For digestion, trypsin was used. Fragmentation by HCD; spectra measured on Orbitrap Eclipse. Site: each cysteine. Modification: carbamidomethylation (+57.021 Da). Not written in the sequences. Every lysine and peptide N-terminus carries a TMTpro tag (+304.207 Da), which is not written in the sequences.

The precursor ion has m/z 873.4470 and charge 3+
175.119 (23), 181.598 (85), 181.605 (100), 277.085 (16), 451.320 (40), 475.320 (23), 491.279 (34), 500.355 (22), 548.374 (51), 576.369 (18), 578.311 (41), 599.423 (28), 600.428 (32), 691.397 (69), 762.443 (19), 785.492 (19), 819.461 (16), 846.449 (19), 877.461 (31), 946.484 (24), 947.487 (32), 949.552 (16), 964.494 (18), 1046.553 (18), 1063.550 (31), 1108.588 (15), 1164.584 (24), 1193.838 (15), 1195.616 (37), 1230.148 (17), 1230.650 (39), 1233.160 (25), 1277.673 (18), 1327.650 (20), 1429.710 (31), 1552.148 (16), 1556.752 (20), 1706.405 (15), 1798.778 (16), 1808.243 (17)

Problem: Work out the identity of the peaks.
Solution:
- y1+, 175.119
- y4+, 500.355
- y5+, 599.423
- y7+, 785.492
- y9+, 1108.588
- y10+, 1195.616
- b2+, 491.279
- b3+, 578.311
- b4+, 691.397
- b5+, 762.443
- b6+, 877.461
- b7+, 964.494
- b8+, 1063.550
- b7-H2O+, 946.484

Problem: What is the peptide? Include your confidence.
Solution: GESLADSVQTMSCYADVIVLR
Confidence in the match: confident

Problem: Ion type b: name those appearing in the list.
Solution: b2, b3, b4, b5, b6, b7 and b8.

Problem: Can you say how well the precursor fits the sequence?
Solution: Calc. m/z 873.4424, error +5.3 ppm.

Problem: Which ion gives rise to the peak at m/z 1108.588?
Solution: Ion: y9+. m/z: 1108.588. Corresponds to the last 9 residues (CYADVIVLR), charge 1+.

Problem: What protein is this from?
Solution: Multifunctional protein CAD (Cad, B2RQC6), residues 2004 to 2024.